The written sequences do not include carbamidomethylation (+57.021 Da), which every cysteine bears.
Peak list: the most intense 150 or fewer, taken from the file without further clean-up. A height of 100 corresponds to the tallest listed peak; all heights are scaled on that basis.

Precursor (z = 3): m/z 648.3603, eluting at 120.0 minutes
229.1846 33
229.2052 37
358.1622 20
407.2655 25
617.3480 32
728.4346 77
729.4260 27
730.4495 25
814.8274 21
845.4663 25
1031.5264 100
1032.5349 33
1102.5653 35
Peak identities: y5 (617.35), y6 +I (730.45), y7 +D (845.47), y9 +GE (1031.53), y10 +A (1102.57), b7 (728.43), int. EDI (358.16), y9 iso1 (1032.53)
First choice: VKLVSSNIAGEDIDELLK (prob. 0.90)
PTMs: none; Theoretical neutral mass: 1942.0623 Da; Error: -1.6 ppm; Bond coverage: 6 of 17; Source protein: AIP3 domain-containing protein (C14F11.4, B3WFT8); Residues: 152-169; Species: Caenorhabditis elegans; Precursor neutral mass: 1942.059 Da; Stretches of unproven order: V1-N7, G10-E11, D14-K18

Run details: The biological material was derived from Caenorhabditis elegans. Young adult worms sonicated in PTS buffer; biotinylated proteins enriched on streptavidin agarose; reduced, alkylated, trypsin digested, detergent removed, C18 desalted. The enzyme used for digestion was trypsin. Fragmentation: HCD; instrument: Q Exactive HF.